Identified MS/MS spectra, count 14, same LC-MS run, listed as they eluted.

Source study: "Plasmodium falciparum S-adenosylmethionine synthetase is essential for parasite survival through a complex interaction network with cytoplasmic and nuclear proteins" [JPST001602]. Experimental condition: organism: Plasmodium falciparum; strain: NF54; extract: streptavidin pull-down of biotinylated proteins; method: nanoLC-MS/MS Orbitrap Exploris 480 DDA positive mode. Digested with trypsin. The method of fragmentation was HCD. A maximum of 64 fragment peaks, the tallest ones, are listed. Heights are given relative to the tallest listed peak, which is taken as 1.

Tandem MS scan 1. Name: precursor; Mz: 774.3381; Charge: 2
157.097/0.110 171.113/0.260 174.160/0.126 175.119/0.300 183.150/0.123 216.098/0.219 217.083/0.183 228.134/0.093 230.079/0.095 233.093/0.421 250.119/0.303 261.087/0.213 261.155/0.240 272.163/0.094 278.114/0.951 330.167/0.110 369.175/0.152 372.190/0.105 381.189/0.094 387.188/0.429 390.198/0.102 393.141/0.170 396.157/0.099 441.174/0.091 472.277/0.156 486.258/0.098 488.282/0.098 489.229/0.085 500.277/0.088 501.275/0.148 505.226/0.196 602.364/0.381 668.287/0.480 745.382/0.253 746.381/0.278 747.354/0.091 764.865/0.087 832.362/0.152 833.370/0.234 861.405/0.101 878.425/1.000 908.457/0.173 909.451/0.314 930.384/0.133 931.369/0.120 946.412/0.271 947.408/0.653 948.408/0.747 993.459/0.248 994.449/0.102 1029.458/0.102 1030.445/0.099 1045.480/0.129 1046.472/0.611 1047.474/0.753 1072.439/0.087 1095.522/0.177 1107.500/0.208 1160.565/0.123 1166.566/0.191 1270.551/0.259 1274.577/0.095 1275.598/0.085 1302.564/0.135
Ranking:
* YNYNDPIYDENK, 0.99
Assigned peaks:
a2: 250.12
b2-17: 261.09
y2: 261.16
b2: 278.11
y3-18: 372.19
y3: 390.20
internal YND: 393.14
b3: 441.17
y4: 505.23
y5: 668.29
y7-17: 861.41
y7: 878.43
y8: 993.46
y9: 1107.50
y10: 1270.55

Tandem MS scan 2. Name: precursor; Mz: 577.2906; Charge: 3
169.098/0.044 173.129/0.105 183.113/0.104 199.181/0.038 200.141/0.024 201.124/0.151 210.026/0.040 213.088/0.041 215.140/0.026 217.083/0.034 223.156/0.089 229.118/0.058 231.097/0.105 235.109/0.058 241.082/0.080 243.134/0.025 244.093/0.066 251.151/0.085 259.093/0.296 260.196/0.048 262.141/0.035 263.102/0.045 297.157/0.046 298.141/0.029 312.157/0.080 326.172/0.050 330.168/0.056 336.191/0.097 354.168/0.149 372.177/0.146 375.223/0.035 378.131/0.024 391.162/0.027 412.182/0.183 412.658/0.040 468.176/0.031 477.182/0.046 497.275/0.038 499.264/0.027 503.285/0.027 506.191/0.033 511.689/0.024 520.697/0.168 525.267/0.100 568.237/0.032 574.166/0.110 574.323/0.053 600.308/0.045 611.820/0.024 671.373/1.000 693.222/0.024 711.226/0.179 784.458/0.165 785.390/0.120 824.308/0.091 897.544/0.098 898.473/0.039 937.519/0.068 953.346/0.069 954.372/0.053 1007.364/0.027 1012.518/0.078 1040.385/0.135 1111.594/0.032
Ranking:
* IDFDQVNLGQTSQHK, 0.90
Assigned peaks:
a2: 201.12
b2: 229.12
y4: 499.26
y5: 600.31
y11-17^2: 611.82
y7: 785.39
y8: 898.47
y9: 1012.52
y10: 1111.59

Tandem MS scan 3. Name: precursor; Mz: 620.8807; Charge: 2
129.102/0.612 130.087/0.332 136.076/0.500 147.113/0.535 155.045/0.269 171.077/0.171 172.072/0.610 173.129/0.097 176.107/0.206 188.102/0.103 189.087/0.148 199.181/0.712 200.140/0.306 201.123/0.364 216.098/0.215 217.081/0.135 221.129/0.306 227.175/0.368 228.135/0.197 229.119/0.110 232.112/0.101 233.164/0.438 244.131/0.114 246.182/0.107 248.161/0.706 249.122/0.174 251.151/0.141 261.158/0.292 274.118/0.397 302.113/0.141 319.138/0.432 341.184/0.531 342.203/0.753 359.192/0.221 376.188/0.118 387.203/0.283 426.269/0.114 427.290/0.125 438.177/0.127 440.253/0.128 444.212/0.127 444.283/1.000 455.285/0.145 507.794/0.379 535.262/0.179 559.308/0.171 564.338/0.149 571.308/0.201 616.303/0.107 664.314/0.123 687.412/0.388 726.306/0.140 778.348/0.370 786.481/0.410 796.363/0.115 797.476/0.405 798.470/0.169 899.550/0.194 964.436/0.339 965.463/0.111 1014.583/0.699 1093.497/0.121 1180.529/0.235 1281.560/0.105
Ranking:
* LLDIVKDPVTK, 0.99
Assigned peaks:
y1-18: 129.10
y1-17: 130.09
y1: 147.11
internal VT-28: 173.13
a2: 199.18
internal VT: 201.12
b2: 227.18
internal LD: 229.12
internal KD: 244.13
y2: 248.16
internal KDP: 341.18
b3: 342.20
y4-18: 426.27
a4: 427.29
internal VKDP: 440.25
y4: 444.28
b4: 455.29
y9^2: 507.79
y5: 559.31
y10^2: 564.34
y6: 687.41
y7: 786.48
b7: 797.48
y8: 899.55
y9: 1014.58

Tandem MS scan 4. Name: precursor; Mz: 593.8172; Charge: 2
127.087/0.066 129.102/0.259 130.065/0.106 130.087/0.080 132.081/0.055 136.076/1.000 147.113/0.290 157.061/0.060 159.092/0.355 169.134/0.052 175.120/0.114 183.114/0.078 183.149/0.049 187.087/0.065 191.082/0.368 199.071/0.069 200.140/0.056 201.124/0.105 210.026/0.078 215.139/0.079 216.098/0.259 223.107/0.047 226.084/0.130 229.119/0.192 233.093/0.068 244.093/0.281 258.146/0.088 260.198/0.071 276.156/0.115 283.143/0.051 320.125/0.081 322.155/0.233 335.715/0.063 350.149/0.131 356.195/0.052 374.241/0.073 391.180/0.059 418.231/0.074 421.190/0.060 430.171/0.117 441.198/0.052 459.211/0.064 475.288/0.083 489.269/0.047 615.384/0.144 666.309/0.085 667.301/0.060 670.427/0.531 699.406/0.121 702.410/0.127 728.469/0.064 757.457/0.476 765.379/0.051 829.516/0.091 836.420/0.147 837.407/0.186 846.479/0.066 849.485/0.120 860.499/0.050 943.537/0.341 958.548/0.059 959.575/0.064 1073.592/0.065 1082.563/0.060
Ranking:
* NEWSPALTIR, 0.90
Assigned peaks:
imm. W: 159.09
y1: 175.12
a2: 216.10
b2-18: 226.08
b2: 244.09
y6^2: 335.72
b3: 430.17
y6: 670.43
y7: 757.46
y8: 943.54
Probable co-eluting peptide: LDETILQNIK, 2+, precursor 593.84. Ions: y1 147.11, b2 229.12, y2 260.20, y3 374.24, b4 459.21, y5 615.38, y6 728.47, y7 829.52, y9 1073.59

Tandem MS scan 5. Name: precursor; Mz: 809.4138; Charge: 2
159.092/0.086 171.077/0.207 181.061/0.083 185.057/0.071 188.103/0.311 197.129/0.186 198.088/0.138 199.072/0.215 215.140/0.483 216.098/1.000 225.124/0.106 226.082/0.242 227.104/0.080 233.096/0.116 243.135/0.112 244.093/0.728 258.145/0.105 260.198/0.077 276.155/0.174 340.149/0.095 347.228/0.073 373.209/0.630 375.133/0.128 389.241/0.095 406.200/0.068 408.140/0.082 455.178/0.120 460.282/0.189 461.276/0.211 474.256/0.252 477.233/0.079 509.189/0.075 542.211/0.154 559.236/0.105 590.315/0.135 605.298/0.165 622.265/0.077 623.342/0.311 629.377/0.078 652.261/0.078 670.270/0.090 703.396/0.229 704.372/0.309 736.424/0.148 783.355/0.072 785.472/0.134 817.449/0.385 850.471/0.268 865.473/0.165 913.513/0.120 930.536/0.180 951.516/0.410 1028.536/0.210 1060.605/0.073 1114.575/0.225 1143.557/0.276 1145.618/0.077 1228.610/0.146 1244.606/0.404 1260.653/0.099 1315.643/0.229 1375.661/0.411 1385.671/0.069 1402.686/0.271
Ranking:
* ELDDSQIIVMTPEK, 0.90
Assigned peaks:
a2: 215.14
b2-18: 225.12
b2: 243.14
y2-18: 258.15
y2: 276.16
b3-18: 340.15
y3: 373.21
b4-18: 455.18
y4: 474.26
b5-18: 542.21
y5: 605.30
b6-18: 670.27
y6: 704.37
b7-18: 783.36
y7: 817.45
y8-17: 913.51
y8: 930.54
y10: 1145.62
y11: 1260.65
Probable co-eluting peptide: NTSSNYTFLENSLK, 2+, precursor 809.39. Ions: b2 216.10, y2 260.20, y3 347.23, y5 590.32, y6 703.40, y7 850.47, y8 951.52, y9 1114.58, y12 1402.69

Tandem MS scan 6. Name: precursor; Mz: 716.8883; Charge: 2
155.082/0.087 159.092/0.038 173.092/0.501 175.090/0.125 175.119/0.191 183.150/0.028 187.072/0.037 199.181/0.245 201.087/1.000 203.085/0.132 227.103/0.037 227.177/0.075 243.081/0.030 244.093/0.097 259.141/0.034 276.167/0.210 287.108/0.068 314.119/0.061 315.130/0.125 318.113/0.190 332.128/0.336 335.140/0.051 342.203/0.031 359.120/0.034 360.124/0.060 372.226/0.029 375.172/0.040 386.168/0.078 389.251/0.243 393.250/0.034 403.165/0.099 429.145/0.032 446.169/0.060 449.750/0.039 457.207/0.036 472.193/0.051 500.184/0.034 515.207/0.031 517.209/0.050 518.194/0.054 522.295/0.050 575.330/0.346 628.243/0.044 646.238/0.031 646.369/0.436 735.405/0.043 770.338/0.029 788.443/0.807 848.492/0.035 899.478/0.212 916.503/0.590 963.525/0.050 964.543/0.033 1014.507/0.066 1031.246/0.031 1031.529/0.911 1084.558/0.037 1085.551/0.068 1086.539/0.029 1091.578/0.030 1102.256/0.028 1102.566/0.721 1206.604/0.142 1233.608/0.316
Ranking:
* IIDQDINVEFVK, 0.90
Assigned peaks:
a2: 199.18
b2: 227.18
b3: 342.20
y3: 393.25
y4: 522.30
y6: 735.41
y7: 848.49
y8: 963.53
y9: 1091.58
y10: 1206.60
Probable co-eluting peptide: AEMADQAAAWLTR, 2+, precursor 717.35. Ions: y1 175.12, b2 201.09, y2 276.17, b3 332.13, y3 389.25, b4 403.17, b5 518.19, y4 575.33, y5 646.37, y7 788.44, y8 916.50, y9 1031.53, y10 1102.57, y11 1233.61

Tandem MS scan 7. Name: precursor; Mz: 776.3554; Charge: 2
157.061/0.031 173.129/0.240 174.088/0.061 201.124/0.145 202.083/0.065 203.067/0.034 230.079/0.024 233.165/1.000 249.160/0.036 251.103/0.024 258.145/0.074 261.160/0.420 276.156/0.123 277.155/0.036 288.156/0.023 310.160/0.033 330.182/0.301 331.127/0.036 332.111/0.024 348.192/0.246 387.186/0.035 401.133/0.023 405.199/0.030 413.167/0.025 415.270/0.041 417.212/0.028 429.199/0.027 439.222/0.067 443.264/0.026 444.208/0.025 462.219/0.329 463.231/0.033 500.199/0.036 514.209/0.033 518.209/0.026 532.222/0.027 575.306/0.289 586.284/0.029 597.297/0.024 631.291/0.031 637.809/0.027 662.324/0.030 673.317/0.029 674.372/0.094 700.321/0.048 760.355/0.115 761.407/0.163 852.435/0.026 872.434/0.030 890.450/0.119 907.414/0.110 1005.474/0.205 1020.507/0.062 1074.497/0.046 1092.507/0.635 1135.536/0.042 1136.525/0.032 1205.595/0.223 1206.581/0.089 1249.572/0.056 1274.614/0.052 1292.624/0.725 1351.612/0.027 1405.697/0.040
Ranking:
* NSTNDLFSSFYEK, 0.90
Assigned peaks:
a2: 174.09
b2: 202.08
y2-18: 258.15
y2: 276.16
y3: 439.22
y4: 586.28
y5: 673.32
y6: 760.36
y7: 907.41
y8: 1020.51
y9: 1135.54
y10: 1249.57

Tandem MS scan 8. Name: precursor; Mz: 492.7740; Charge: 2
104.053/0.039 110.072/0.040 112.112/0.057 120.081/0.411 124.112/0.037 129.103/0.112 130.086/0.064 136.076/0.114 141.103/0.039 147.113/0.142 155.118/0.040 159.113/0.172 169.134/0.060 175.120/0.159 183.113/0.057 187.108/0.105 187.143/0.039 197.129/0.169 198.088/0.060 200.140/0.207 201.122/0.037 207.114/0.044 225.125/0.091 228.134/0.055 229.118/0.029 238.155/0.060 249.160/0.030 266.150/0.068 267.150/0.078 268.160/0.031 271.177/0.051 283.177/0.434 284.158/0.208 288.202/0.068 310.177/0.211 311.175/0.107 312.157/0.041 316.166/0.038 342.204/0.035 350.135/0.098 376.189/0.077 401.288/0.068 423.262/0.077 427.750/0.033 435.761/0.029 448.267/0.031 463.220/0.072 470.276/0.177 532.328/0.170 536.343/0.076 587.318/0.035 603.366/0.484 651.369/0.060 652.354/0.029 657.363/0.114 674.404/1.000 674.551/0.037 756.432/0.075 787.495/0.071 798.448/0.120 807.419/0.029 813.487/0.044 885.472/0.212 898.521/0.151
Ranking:
* VSFDLLYK, 0.99
Assigned peaks:
imm. F: 120.08
y1-18: 129.10
y1-17: 130.09
imm. Y: 136.08
y1: 147.11
a2: 159.11
b2: 187.11
y2: 310.18
b3-18: 316.17
internal DLL: 342.20
internal SFD: 350.14
internal FDL: 376.19
y3: 423.26
internal SFDL: 463.22
y4: 536.34
y5: 651.37
b6-18: 657.36
y6: 798.45
y7: 885.47

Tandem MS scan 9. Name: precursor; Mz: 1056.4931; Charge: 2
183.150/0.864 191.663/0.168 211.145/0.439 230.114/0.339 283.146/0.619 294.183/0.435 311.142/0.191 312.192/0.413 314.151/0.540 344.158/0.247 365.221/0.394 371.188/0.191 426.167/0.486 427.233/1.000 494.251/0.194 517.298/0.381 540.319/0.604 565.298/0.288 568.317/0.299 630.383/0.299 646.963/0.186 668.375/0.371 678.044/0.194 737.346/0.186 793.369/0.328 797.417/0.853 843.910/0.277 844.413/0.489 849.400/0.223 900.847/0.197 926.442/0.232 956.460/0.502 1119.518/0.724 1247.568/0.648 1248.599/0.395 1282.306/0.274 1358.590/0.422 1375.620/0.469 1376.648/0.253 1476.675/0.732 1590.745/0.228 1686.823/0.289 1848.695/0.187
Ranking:
* YFDPLTQQYYNNAEAFK, 0.99
Assigned peaks:
internal PL-28: 183.15
internal PL: 211.15
internal TQ: 230.11
a2: 283.15
y2: 294.18
b2: 311.14
internal PLT: 312.19
y3: 365.22
b3: 426.17
y4: 494.25
y5: 565.30
b6: 737.35
y7: 793.37
y14^2: 843.91
y14^2 isotope: 844.41
y8: 956.46
y9: 1119.52
y10: 1247.57
y11-17: 1358.59
y11: 1375.62
y12: 1476.68
y14: 1686.82

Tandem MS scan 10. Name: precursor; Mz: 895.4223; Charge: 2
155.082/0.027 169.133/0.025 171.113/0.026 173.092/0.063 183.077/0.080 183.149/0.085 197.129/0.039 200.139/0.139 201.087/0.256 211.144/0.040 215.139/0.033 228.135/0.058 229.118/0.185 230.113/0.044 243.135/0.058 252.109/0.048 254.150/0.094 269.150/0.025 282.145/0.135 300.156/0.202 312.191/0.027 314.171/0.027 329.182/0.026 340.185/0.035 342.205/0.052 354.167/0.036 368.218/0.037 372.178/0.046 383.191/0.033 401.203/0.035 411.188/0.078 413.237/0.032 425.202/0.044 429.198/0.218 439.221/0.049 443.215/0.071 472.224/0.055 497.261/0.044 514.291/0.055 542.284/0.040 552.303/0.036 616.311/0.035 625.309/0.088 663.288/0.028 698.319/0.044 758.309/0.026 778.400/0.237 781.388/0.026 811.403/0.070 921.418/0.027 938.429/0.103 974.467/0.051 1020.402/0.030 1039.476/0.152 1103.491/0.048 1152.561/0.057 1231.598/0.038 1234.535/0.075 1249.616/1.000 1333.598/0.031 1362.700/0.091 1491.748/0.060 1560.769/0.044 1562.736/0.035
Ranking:
* NITQVTIDFSYMDDK, 0.90
Assigned peaks:
a2: 200.14
b2: 228.14
b3: 329.18
y6: 758.31
y8: 1020.40
y10: 1234.54
y11: 1333.60

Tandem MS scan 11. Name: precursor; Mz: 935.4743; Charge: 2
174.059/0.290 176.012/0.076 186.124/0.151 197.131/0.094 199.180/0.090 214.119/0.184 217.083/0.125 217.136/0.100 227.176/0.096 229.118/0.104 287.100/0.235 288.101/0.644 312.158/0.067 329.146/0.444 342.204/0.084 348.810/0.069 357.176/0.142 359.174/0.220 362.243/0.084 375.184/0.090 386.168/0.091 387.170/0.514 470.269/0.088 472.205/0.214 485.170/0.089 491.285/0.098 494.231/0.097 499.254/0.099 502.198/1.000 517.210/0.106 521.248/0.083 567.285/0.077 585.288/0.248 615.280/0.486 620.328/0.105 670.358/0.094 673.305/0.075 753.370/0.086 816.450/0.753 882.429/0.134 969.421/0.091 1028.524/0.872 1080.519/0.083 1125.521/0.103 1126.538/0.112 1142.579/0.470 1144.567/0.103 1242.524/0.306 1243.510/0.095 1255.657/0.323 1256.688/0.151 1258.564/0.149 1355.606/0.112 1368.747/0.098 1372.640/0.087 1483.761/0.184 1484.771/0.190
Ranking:
* (ac)-MNVDLLNPDPVEESKK, 0.99
Assigned peaks:
b1: 174.06
internal NV-28: 186.12
internal PV: 197.13
internal LL-28: 199.18
internal NV: 214.12
internal ES: 217.08
internal LL: 227.18
internal DL: 229.12
b2: 288.10
internal DPV: 312.16
internal NVD: 329.15
internal DLL: 342.20
a3: 359.17
y3: 362.24
b3: 387.17
b4-17: 485.17
y4: 491.29
b4: 502.20
b5: 615.28
y5: 620.33
y7: 816.45
y9: 1028.52
y10: 1142.58
y11: 1255.66
y12: 1368.75
y13: 1483.76
y13 isotope: 1484.77

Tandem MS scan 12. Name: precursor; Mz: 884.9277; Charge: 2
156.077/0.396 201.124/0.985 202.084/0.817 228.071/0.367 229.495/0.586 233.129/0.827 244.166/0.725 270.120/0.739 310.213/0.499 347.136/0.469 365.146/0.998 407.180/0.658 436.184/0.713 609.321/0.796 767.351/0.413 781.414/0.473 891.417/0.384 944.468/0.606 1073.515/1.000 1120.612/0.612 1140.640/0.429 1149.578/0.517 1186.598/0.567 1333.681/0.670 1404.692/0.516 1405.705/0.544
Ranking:
* NSYAFIEFSTYEVAK, 0.99
Assigned peaks:
y2-17: 201.12
b2: 202.08
b3-18: 347.14
b3: 365.15
b4: 436.18
y5: 609.32
y8: 944.47
y9: 1073.52
y10: 1186.60
y11: 1333.68
y12: 1404.69
y12 isotope: 1405.71

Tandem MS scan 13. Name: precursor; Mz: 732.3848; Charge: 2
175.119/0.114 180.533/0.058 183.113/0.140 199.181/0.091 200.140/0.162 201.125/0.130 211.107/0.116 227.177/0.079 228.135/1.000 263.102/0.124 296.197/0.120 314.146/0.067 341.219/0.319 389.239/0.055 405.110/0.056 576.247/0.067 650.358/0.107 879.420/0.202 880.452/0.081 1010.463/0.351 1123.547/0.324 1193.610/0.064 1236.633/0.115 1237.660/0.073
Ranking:
* LNILMNDFNELK, 0.99
Assigned peaks:
internal IL-28: 199.18
a2: 200.14
b2-17: 211.11
internal IL: 227.18
b2: 228.14
internal DF: 263.10
b3: 341.22
y3: 389.24
y5: 650.36
y7: 879.42
y8: 1010.46
y9: 1123.55
y10: 1236.63

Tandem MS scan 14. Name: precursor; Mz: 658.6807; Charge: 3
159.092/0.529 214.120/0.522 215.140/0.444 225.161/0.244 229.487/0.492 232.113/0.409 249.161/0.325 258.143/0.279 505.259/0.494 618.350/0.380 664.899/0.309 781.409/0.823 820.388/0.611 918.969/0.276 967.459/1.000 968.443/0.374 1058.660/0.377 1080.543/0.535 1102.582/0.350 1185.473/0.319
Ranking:
* KGDIYGADFLLYITEQK, 0.90
Assigned peaks:
internal IT: 215.14
y2-17: 258.14
y5: 618.35
y6: 781.41
b8: 820.39
b9: 967.46
b10: 1080.54